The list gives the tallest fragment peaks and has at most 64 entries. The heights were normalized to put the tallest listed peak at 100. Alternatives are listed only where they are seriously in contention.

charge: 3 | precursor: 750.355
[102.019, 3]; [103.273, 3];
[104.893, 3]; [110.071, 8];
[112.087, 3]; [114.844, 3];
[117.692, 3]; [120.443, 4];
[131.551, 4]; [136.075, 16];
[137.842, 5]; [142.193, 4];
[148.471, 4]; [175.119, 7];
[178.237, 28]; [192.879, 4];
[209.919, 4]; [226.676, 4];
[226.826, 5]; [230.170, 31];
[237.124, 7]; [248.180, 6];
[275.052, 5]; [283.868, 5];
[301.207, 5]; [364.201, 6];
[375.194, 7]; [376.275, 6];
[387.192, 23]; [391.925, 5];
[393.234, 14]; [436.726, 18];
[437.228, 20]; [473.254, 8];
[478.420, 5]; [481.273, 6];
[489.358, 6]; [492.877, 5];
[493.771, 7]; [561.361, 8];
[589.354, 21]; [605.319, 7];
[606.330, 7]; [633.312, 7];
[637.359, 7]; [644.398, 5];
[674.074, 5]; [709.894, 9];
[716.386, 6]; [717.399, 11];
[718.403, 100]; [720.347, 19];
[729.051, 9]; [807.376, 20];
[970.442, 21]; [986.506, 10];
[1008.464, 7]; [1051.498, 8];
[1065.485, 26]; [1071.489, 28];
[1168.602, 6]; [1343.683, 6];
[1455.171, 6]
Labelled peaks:
* 230.170 = whole tag
* 1071.489 = y9
* 1065.485 = b8
* 970.442 = y8
* 589.354 = b3
* 807.376 = y7
* 720.347 = y6
* 136.075 = Y immonium
* 393.234 = b1
* 561.361 = a3
* 633.312 = y5
* 1008.464 = b7
* 175.119 = y1
* 112.087 = R-NH3 immonium
What it could be: {"[TMT6plex]-YPVC[Carbamidomethyl]GSDGITYSSGC[Carbamidomethyl]QLR": "secure, 99%"}
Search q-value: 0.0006 | Order not fixed by the main ion series: P2-V3, C4-D7, G14-L17

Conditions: The origin of the sample is Felis catus. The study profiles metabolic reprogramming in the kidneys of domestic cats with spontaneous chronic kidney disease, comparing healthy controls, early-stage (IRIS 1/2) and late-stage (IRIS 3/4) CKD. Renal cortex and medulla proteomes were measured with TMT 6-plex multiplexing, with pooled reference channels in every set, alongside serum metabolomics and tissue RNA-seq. The enzyme used for digestion was trypsin. The mass spectrometer used for acquisition was Orbitrap Fusion Lumos.